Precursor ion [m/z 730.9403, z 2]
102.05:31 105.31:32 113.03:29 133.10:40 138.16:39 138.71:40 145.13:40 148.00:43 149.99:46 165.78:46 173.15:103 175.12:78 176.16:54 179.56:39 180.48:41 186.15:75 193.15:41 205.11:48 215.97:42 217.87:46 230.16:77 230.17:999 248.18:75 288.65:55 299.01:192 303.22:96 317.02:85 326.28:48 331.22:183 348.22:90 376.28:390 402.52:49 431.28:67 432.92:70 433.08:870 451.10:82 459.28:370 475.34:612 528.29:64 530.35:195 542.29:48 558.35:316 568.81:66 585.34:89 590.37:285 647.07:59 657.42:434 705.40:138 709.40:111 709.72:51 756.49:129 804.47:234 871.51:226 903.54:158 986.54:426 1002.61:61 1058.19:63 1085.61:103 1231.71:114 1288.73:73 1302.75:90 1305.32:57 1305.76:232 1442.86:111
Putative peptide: [TMT6plex]-TQVVVDDVK[TMT6plex] - 99%
Modified residues: a TMT 6/10/11-plex tag on the N-terminus and a TMT 6/10/11-plex tag on K9
Mass error: +0.6 ppm
Matched intensity: 58%
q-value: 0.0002
Protein: Dystonin (DST, A0A8P0S896)
Position in protein: 99-107
Observed mass: 1459.866 Da
Order not shown by the fragments: none
Peak identities: 230.17 is tag ion | 303.22 is a1 | 331.22 is b1 | 376.28 is y1 | 431.28 is a2 | 459.28 is b2 | 475.34 is y2 | 530.35 is a3 | 558.35 is b3 | 590.37 is y3 | 657.42 is b4 | 705.40 is y4 | 756.49 is b5 | 804.47 is y5 | 871.51 is b6 | 903.54 is y6 | 986.54 is b7 | 1002.61 is y7 | 1085.61 is b8

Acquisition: Sample species: Canis lupus familiaris. Conditions of this sample: strain: MDCK-II. Cleavage enzyme: trypsin. The mass spectrometer used for acquisition was Orbitrap Fusion Lumos.